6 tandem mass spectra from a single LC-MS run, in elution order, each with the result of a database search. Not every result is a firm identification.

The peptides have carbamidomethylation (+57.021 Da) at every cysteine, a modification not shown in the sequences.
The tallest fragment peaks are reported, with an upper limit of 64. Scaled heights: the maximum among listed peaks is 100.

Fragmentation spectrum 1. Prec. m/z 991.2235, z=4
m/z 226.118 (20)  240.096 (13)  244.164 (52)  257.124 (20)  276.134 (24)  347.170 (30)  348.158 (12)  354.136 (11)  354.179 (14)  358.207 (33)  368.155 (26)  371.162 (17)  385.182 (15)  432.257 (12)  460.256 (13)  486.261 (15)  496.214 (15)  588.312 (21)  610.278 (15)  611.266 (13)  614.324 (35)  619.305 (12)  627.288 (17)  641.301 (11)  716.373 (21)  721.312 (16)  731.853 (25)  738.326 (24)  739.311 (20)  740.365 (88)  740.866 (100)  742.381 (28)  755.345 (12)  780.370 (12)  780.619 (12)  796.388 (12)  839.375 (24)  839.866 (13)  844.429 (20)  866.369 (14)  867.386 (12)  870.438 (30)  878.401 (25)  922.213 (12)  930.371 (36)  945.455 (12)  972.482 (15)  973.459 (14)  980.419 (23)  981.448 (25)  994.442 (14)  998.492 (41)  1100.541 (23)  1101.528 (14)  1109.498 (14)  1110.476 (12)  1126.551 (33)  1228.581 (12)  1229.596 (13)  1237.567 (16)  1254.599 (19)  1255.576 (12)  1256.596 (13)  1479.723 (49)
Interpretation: FQALQQQQQQ[Deamidated]QQNQQQQNQQPQQQQQQQQNPK picked at isotope +1 [35%]; or FQALQQQQQQQ[Deamidated]QNQQQQNQQPQQQQQQQQNPK picked at isotope +1 [20%]
Fragment ions (best match):
m/z 226.118 (20)(int QP)  240.096 (13)(unassigned)  244.164 (52)(y2)  257.124 (20)(int QQ)  276.134 (24)(b2)  347.170 (30)(b3)  348.158 (12)(unassigned)  354.136 (11)(unassigned)  354.179 (14)(unassigned)  358.207 (33)(y3)  368.155 (26)(unassigned)  371.162 (17)(unassigned)  385.182 (15)(int QQQ)  432.257 (12)(a4)  460.256 (13)(b4)  486.261 (15)(y4)  496.214 (15)(unassigned)  588.312 (21)(b5)  610.278 (15)(unassigned)  611.266 (13)(unassigned)  614.324 (35)(y5)  619.305 (12)(y10-NH3²⁺)  627.288 (17)(unassigned)  641.301 (11)(unassigned)  716.373 (21)(b6)  721.312 (16)(unassigned)  731.853 (25)(y12-NH3²⁺)  738.326 (24)(unassigned)  739.311 (20)(unassigned)  740.365 (88)(y12²⁺)  740.866 (100)(y12²⁺ M+1)  742.381 (28)(y6)  755.345 (12)(unassigned)  780.370 (12)(unassigned)  780.619 (12)(unassigned)  796.388 (12)(unassigned)  839.375 (24)(unassigned)  839.866 (13)(unassigned)  844.429 (20)(b7)  866.369 (14)(unassigned)  867.386 (12)(unassigned)  870.438 (30)(y7)  878.401 (25)(unassigned)  922.213 (12)(unassigned)  930.371 (36)(unassigned)  945.455 (12)(unassigned)  972.482 (15)(b8)  973.459 (14)(unassigned)  980.419 (23)(unassigned)  981.448 (25)(unassigned)  994.442 (14)(unassigned)  998.492 (41)(y8)  1100.541 (23)(b9)  1101.528 (14)(unassigned)  1109.498 (14)(unassigned)  1110.476 (12)(unassigned)  1126.551 (33)(y9)  1228.581 (12)(unassigned)  1229.596 (13)(b10)  1237.567 (16)(unassigned)  1254.599 (19)(y10)  1255.576 (12)(unassigned)  1256.596 (13)(unassigned)  1479.723 (49)(y12)

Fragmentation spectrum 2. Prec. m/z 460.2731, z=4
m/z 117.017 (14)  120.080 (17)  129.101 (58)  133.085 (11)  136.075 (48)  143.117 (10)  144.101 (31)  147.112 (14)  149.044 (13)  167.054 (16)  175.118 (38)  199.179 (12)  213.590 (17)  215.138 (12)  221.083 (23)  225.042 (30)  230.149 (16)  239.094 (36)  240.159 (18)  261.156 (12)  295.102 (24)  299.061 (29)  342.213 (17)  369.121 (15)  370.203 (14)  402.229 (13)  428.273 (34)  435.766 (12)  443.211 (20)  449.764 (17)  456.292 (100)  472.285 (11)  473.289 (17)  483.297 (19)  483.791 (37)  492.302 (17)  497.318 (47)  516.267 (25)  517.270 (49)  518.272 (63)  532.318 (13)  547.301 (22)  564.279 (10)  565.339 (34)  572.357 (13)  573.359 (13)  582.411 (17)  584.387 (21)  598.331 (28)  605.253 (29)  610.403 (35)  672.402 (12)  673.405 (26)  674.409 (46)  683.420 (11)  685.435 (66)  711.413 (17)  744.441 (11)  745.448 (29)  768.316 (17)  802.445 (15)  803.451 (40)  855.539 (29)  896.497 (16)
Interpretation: KILRDN[Deamidated]IQGITKPAIR picked at isotope +1 [60%]; or KILRDN[Deamidated]IQ[Deamidated]GITKPAIR [10%]
A deamidated peptide is hard to tell from a heavier isotope of the unmodified one.
Fragment ions (best match):
m/z 117.017 (14)(unassigned)  120.080 (17)(unassigned)  129.101 (58)(unassigned)  133.085 (11)(unassigned)  136.075 (48)(unassigned)  143.117 (10)(unassigned)  144.101 (31)(unassigned)  147.112 (14)(unassigned)  149.044 (13)(unassigned)  167.054 (16)(unassigned)  175.118 (38)(y1)  199.179 (12)(unassigned)  213.590 (17)(unassigned)  215.138 (12)(unassigned)  221.083 (23)(unassigned)  225.042 (30)(unassigned)  230.149 (16)(unassigned)  239.094 (36)(unassigned)  240.159 (18)(unassigned)  261.156 (12)(unassigned)  295.102 (24)(unassigned)  299.061 (29)(unassigned)  342.213 (17)(y3-NH3)  369.121 (15)(unassigned)  370.203 (14)(unassigned)  402.229 (13)(unassigned)  428.273 (34)(y8²⁺)  435.766 (12)(unassigned)  443.211 (20)(unassigned)  449.764 (17)(unassigned)  456.292 (100)(y4)  472.285 (11)(unassigned)  473.289 (17)(unassigned)  483.297 (19)(y9-H2O²⁺)  483.791 (37)(y9-NH3²⁺)  492.302 (17)(y9²⁺)  497.318 (47)(unassigned)  516.267 (25)(unassigned)  517.270 (49)(unassigned)  518.272 (63)(unassigned)  532.318 (13)(unassigned)  547.301 (22)(unassigned)  564.279 (10)(unassigned)  565.339 (34)(unassigned)  572.357 (13)(unassigned)  573.359 (13)(unassigned)  582.411 (17)(unassigned)  584.387 (21)(y5)  598.331 (28)(unassigned)  605.253 (29)(unassigned)  610.403 (35)(unassigned)  672.402 (12)(unassigned)  673.405 (26)(unassigned)  674.409 (46)(unassigned)  683.420 (11)(unassigned)  685.435 (66)(y6)  711.413 (17)(unassigned)  744.441 (11)(unassigned)  745.448 (29)(unassigned)  768.316 (17)(unassigned)  802.445 (15)(unassigned)  803.451 (40)(unassigned)  855.539 (29)(y8)  896.497 (16)(unassigned)

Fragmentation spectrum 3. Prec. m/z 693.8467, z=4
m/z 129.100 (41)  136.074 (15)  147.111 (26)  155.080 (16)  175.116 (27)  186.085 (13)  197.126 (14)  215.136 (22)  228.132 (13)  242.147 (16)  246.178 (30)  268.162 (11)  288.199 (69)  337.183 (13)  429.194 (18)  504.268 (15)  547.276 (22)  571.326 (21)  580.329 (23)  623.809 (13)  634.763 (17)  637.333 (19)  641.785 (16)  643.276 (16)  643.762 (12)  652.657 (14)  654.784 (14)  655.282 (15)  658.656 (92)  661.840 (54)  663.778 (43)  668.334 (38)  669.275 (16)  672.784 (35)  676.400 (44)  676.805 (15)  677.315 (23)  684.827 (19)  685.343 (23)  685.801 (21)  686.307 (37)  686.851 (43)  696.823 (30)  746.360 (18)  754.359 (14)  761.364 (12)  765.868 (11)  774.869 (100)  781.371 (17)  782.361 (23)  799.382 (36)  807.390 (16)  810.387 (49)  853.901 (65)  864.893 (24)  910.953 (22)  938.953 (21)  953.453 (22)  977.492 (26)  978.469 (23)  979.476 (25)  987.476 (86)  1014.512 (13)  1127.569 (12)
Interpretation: GAVGNSEAIPGLSAGVN[Deamidated]NDNTKESKDVK [30%]; or GAVGNSEAIPGLSAGVNNDN[Deamidated]TKESKDVK [30%]; or GAVGNSEAIPGLSAGVNN[Deamidated]DNTKESKDVK [25%]
The peaks do not settle the modification site.
Fragment ions (best match):
m/z 129.100 (41)(y1-H2O)  136.074 (15)(unassigned)  147.111 (26)(y1)  155.080 (16)(int PG)  175.116 (27)(unassigned)  186.085 (13)(unassigned)  197.126 (14)(unassigned)  215.136 (22)(unassigned)  228.132 (13)(b3)  242.147 (16)(unassigned)  246.178 (30)(y2)  268.162 (11)(int IPG)  288.199 (69)(unassigned)  337.183 (13)(unassigned)  429.194 (18)(unassigned)  504.268 (15)(unassigned)  547.276 (22)(unassigned)  571.326 (21)(unassigned)  580.329 (23)(unassigned)  623.809 (13)(unassigned)  634.763 (17)(unassigned)  637.333 (19)(unassigned)  641.785 (16)(unassigned)  643.276 (16)(unassigned)  643.762 (12)(unassigned)  652.657 (14)(unassigned)  654.784 (14)(unassigned)  655.282 (15)(unassigned)  658.656 (92)(y19³⁺)  661.840 (54)(unassigned)  663.778 (43)(unassigned)  668.334 (38)(unassigned)  669.275 (16)(b8-NH3)  672.784 (35)(unassigned)  676.400 (44)(unassigned)  676.805 (15)(unassigned)  677.315 (23)(unassigned)  684.827 (19)(unassigned)  685.343 (23)(unassigned)  685.801 (21)(unassigned)  686.307 (37)(b8)  686.851 (43)(unassigned)  696.823 (30)(y12²⁺)  746.360 (18)(y13²⁺)  754.359 (14)(unassigned)  761.364 (12)(unassigned)  765.868 (11)(y14-H2O²⁺)  774.869 (100)(y14²⁺)  781.371 (17)(b9-H2O)  782.361 (23)(b9-NH3)  799.382 (36)(b9)  807.390 (16)(unassigned)  810.387 (49)(y15²⁺)  853.901 (65)(y16²⁺)  864.893 (24)(unassigned)  910.953 (22)(unassigned)  938.953 (21)(y18²⁺)  953.453 (22)(b11)  977.492 (26)(unassigned)  978.469 (23)(y19-H2O²⁺)  979.476 (25)(unassigned)  987.476 (86)(y19²⁺)  1014.512 (13)(unassigned)  1127.569 (12)(unassigned)

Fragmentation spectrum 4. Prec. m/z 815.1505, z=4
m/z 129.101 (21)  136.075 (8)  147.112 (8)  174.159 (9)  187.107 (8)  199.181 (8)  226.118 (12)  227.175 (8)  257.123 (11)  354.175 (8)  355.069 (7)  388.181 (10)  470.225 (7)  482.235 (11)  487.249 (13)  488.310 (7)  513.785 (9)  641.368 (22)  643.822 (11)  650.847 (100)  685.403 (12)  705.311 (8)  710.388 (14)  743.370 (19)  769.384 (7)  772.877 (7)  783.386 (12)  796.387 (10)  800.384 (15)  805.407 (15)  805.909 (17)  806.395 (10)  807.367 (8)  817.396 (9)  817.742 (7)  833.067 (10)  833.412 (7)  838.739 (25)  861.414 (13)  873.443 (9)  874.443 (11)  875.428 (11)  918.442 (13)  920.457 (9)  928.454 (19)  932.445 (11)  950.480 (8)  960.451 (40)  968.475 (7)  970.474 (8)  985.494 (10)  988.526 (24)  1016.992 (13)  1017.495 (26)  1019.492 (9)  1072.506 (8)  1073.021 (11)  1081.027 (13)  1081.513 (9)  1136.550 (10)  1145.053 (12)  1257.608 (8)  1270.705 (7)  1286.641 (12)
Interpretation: VSSNVQQPQQQLGDM[Oxidation]ENNLEKYPFRYK picked at isotope +1 [90%]
Fragment ions:
m/z 129.101 (21)(y1-H2O)  136.075 (8)(Y immonium)  147.112 (8)(y1)  174.159 (9)(unassigned)  187.107 (8)(b2)  199.181 (8)(unassigned)  226.118 (12)(unassigned)  227.175 (8)(unassigned)  257.123 (11)(unassigned)  354.175 (8)(int QQP)  355.069 (7)(unassigned)  388.181 (10)(b4)  470.225 (7)(b5-NH3)  482.235 (11)(int QQPQ)  487.249 (13)(b5)  488.310 (7)(unassigned)  513.785 (9)(unassigned)  641.368 (22)(unassigned)  643.822 (11)(unassigned)  650.847 (100)(unassigned)  685.403 (12)(unassigned)  705.311 (8)(unassigned)  710.388 (14)(y5)  743.370 (19)(b7)  769.384 (7)(unassigned)  772.877 (7)(unassigned)  783.386 (12)(unassigned)  796.387 (10)(unassigned)  800.384 (15)(unassigned)  805.407 (15)(unassigned)  805.909 (17)(unassigned)  806.395 (10)(y19³⁺)  807.367 (8)(unassigned)  817.396 (9)(unassigned)  817.742 (7)(unassigned)  833.067 (10)(unassigned)  833.412 (7)(unassigned)  838.739 (25)(y20³⁺)  861.414 (13)(unassigned)  873.443 (9)(unassigned)  874.443 (11)(y13²⁺)  875.428 (11)(unassigned)  918.442 (13)(unassigned)  920.457 (9)(unassigned)  928.454 (19)(y15-CH4SO²⁺)  932.445 (11)(unassigned)  950.480 (8)(b9-H2O)  960.451 (40)(y15²⁺)  968.475 (7)(b9)  970.474 (8)(unassigned)  985.494 (10)(unassigned)  988.526 (24)(unassigned)  1016.992 (13)(y16²⁺)  1017.495 (26)(y16²⁺ M+1)  1019.492 (9)(unassigned)  1072.506 (8)(y17-NH3²⁺)  1073.021 (11)(unassigned)  1081.027 (13)(y17²⁺)  1081.513 (9)(unassigned)  1136.550 (10)(y18-NH3²⁺)  1145.053 (12)(y18²⁺)  1257.608 (8)(y20²⁺)  1270.705 (7)(unassigned)  1286.641 (12)(unassigned)

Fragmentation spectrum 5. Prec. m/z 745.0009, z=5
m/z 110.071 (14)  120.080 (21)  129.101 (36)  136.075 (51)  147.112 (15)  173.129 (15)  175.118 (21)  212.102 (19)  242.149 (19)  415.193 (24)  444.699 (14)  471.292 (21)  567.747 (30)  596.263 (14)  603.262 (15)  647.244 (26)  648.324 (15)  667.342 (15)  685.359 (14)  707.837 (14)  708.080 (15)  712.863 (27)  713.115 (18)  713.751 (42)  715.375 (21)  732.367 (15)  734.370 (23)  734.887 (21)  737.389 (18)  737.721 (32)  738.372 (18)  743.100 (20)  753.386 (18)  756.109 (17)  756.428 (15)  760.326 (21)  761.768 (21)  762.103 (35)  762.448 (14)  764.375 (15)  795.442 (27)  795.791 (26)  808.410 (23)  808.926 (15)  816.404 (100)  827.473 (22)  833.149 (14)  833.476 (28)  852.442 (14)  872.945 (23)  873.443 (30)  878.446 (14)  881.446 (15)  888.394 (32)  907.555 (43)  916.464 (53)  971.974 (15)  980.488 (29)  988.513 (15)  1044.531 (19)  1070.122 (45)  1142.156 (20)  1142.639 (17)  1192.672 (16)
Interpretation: QM[Oxidation]DQQLQYTALTGSPNNPLVQKKNFLFKPLNK picked at isotope +1 [90%]
Fragment ions:
m/z 110.071 (14)(unassigned)  120.080 (21)(F immonium)  129.101 (36)(y1-H2O)  136.075 (51)(Y immonium)  147.112 (15)(y1)  173.129 (15)(unassigned)  175.118 (21)(unassigned)  212.102 (19)(b2-CH4SO)  242.149 (19)(unassigned)  415.193 (24)(unassigned)  444.699 (14)(unassigned)  471.292 (21)(y4)  567.747 (30)(unassigned)  596.263 (14)(unassigned)  603.262 (15)(unassigned)  647.244 (26)(b5)  648.324 (15)(unassigned)  667.342 (15)(unassigned)  685.359 (14)(unassigned)  707.837 (14)(unassigned)  708.080 (15)(unassigned)  712.863 (27)(unassigned)  713.115 (18)(unassigned)  713.751 (42)(y18³⁺)  715.375 (21)(unassigned)  732.367 (15)(unassigned)  734.370 (23)(unassigned)  734.887 (21)(unassigned)  737.389 (18)(unassigned)  737.721 (32)(unassigned)  738.372 (18)(unassigned)  743.100 (20)(unassigned)  753.386 (18)(unassigned)  756.109 (17)(unassigned)  756.428 (15)(unassigned)  760.326 (21)(b6)  761.768 (21)(y20³⁺)  762.103 (35)(y20³⁺ M+1)  762.448 (14)(unassigned)  764.375 (15)(unassigned)  795.442 (27)(unassigned)  795.791 (26)(unassigned)  808.410 (23)(unassigned)  808.926 (15)(unassigned)  816.404 (100)(unassigned)  827.473 (22)(unassigned)  833.149 (14)(y22³⁺)  833.476 (28)(y22³⁺ M+1)  852.442 (14)(unassigned)  872.945 (23)(unassigned)  873.443 (30)(unassigned)  878.446 (14)(unassigned)  881.446 (15)(unassigned)  888.394 (32)(unassigned)  907.555 (43)(y15²⁺)  916.464 (53)(unassigned)  971.974 (15)(unassigned)  980.488 (29)(unassigned)  988.513 (15)(unassigned)  1044.531 (19)(unassigned)  1070.122 (45)(y18²⁺)  1142.156 (20)(y20²⁺)  1142.639 (17)(unassigned)  1192.672 (16)(y21²⁺)

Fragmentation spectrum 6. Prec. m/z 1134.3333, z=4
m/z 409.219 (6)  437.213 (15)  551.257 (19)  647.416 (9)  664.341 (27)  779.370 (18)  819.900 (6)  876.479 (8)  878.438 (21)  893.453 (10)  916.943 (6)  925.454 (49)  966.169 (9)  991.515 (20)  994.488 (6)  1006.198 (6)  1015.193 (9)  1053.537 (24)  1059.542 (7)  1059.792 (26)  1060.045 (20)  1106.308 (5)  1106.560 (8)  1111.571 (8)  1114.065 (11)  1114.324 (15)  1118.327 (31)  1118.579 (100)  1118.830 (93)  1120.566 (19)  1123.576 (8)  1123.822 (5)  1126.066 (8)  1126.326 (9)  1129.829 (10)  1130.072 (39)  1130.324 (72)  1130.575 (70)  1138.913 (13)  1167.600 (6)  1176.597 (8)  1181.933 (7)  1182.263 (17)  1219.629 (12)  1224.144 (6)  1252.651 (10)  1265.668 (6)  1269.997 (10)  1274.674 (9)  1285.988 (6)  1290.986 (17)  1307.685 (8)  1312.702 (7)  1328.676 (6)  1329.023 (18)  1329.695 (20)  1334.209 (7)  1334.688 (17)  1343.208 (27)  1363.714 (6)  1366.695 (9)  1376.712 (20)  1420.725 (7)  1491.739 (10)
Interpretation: LGEHNIDVLEGNEQFINAAKIITHRNFNGNTLDNDIMLIK [40%]
Fragment ions:
m/z 409.219 (6)(a4)  437.213 (15)(b4)  551.257 (19)(b5)  647.416 (9)(unassigned)  664.341 (27)(b6)  779.370 (18)(b7)  819.900 (6)(unassigned)  876.479 (8)(unassigned)  878.438 (21)(b8)  893.453 (10)(unassigned)  916.943 (6)(unassigned)  925.454 (49)(unassigned)  966.169 (9)(unassigned)  991.515 (20)(b9)  994.488 (6)(unassigned)  1006.198 (6)(unassigned)  1015.193 (9)(unassigned)  1053.537 (24)(unassigned)  1059.542 (7)(y37⁴⁺)  1059.792 (26)(y37⁴⁺ M+1)  1060.045 (20)(y37⁴⁺ M+2)  1106.308 (5)(unassigned)  1106.560 (8)(y19-NH3²⁺)  1111.571 (8)(unassigned)  1114.065 (11)(unassigned)  1114.324 (15)(unassigned)  1118.327 (31)(unassigned)  1118.579 (100)(unassigned)  1118.830 (93)(unassigned)  1120.566 (19)(b10)  1123.576 (8)(unassigned)  1123.822 (5)(unassigned)  1126.066 (8)(unassigned)  1126.326 (9)(unassigned)  1129.829 (10)(precursor-H2O⁴⁺)  1130.072 (39)(precursor-NH3⁴⁺)  1130.324 (72)(precursor-NH3⁴⁺ M+1)  1130.575 (70)(precursor-NH3⁴⁺ M+2)  1138.913 (13)(y30³⁺)  1167.600 (6)(unassigned)  1176.597 (8)(unassigned)  1181.933 (7)(y31³⁺)  1182.263 (17)(y31³⁺ M+1)  1219.629 (12)(y32³⁺)  1224.144 (6)(unassigned)  1252.651 (10)(y33³⁺)  1265.668 (6)(unassigned)  1269.997 (10)(unassigned)  1274.674 (9)(unassigned)  1285.988 (6)(unassigned)  1290.986 (17)(y34³⁺)  1307.685 (8)(unassigned)  1312.702 (7)(unassigned)  1328.676 (6)(y35³⁺)  1329.023 (18)(unassigned)  1329.695 (20)(y12-NH3)  1334.209 (7)(unassigned)  1334.688 (17)(unassigned)  1343.208 (27)(unassigned)  1363.714 (6)(y24²⁺)  1366.695 (9)(y36³⁺)  1376.712 (20)(unassigned)  1420.725 (7)(unassigned)  1491.739 (10)(unassigned)

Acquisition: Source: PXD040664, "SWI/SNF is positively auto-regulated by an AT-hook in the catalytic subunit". The material is from Saccharomyces cerevisiae. The study examines how the AT-hook in the catalytic subunit Snf2 regulates yeast SWI/SNF chromatin remodeling activity. Here, purified yeast SWI/SNF bound to nucleosomes was chemically crosslinked and analysed by crosslinking mass spectrometry to map contacts of the AT-hook with the SnAC and ATPase domains and with histones. Conditions of this sample: material: purified SWI/SNF complex bound to nucleosomes; treatment: BS3 crosslinking; dose: 115 uM BS3; time: 2 h crosslinking. Enzyme: trypsin. Mass spectrometer: LTQ Orbitrap Elite. Fragmentation method: HCD.